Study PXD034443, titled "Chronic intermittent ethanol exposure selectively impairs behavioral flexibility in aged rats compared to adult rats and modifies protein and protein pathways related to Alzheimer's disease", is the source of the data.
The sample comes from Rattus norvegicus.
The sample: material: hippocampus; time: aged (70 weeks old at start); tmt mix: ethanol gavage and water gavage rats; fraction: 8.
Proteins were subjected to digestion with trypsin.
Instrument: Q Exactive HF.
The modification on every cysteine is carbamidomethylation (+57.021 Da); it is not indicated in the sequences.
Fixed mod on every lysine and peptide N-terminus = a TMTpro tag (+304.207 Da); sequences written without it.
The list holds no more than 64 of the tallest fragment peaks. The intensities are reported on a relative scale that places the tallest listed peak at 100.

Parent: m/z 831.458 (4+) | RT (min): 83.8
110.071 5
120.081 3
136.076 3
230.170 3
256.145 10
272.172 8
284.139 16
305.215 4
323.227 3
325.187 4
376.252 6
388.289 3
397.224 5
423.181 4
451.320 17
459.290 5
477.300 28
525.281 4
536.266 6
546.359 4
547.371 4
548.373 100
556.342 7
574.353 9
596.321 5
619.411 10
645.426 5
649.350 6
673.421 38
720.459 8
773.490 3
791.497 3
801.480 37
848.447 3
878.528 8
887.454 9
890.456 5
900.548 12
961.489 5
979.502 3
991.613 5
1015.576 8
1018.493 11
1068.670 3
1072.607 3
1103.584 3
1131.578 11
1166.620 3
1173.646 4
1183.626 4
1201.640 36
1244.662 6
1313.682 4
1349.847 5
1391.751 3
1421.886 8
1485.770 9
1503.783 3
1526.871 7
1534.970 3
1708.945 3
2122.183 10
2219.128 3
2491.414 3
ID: ATPVQVDGEPWIQAPGHMIISATAPK
Confidence in the match: confident, 99%
Other candidates: -
Elemental formula: C138[13C]14H242N34[15N]4O42S
Bonds covered: 18 of 25
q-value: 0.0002
Protein match: Diacylglycerol kinase theta (Dgkq, D3ZEY4)
Position in protein: 879-904
Observed mass: 3321.803 Da
Fragment annotation: 110.071 (imm. H), 256.145 (PW-CO internal), 284.139 (PW internal), 305.215 (intact tag), 325.187 (PVQ internal), 376.252 (b(1)), 397.224 (PWI internal), 423.181 (PGHM internal), 451.320 (y(1)), 459.290 (b(2)-H2O), 477.300 (b(2)), 525.281 (PWIQ internal), 536.266 (PGHMI internal), 546.359 (a(3)), 548.373 (y(2)), 556.342 (b(3)-H2O), 574.353 (b(3)), 596.321 (PWIQA internal), 619.411 (y(3)), 645.426 (a(4)), 649.350 (PGHMII internal), 673.421 (b(4)), 720.459 (y(4)), 773.490 (y(5)-H2O), 791.497 (y(5)), 801.480 (b(5)), 878.528 (y(6)), 900.548 (b(6)), 991.613 (y(7)), 1015.576 (b(7)), 1072.607 (b(8)), 1166.620 (b(19)++), 1173.646 (a(9)), 1183.626 (b(9)-H2O), 1201.640 (b(9)), 1526.871 (y(12)), 1708.945 (y(14)-NH3), 2122.183 (y(17)), 2219.128 (b(18))